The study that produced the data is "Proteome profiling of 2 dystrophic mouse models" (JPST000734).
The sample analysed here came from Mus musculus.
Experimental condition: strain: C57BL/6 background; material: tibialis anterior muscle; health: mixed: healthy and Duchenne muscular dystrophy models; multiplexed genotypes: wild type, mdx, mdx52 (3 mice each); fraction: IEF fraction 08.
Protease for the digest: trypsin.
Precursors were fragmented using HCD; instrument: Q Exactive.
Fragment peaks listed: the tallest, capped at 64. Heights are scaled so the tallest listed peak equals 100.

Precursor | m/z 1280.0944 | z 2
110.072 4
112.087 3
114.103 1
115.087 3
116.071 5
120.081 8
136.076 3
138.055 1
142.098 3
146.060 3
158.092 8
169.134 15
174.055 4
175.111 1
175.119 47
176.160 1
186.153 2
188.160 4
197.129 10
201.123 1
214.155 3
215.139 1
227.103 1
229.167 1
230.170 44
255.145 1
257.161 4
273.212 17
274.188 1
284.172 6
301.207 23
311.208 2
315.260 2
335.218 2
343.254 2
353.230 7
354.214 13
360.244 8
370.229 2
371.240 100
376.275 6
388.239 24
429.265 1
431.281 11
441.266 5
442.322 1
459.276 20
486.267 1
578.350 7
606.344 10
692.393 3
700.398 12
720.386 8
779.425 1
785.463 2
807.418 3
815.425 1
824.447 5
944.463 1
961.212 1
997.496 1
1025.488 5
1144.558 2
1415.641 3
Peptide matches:
- (+229.16)-ASAFNSW(+31.99)FENAEEDLTDPVR (good, 90%)
Modifications: a TMT 6/10/11-plex tag on the N-terminus and dioxidation on W7; Theoretical neutral mass: 2558.1764 Da; Precursor error: -0.8 ppm; Matched intensity: 85%; Bonds covered: 15 of 19; Source protein: Spectrin alpha chain, non-erythrocytic 1 (Sptan1, P16546); Protein positions: 2100-2119; Observed mass: 2558.174 Da
Peak labels: 371.24 = y(3) | 175.12 = y(1) | 230.17 = tag ion | 388.24 = b(2) | 301.21 = b(1) | 459.28 = b(3) | 273.21 = a(1) | 169.13 = internal PV-CO | 354.21 = y(3)-NH3 | 700.40 = y(6) | 431.28 = a(3) | 197.13 = internal PV | 606.34 = b(4) | 120.08 = imm. F | 158.09 = y(1)-NH3 | 720.39 = b(5) | 360.24 = a(2) | 353.23 = y(3)-H2O | 578.35 = a(4) | 1025.49 = b(7) | 441.27 = b(3)-H2O | 257.16 = y(2)-NH3 | 807.42 = b(6) | 112.09 = imm. R-NH3 | 692.39 = a(5) | 1415.64 = b(10) | 370.23 = b(2)-H2O | 779.43 = a(6) | 997.50 = a(7) | 815.43 = y(7) | 944.46 = y(8) | 486.27 = y(4) | 274.19 = y(2) | 215.14 = internal LT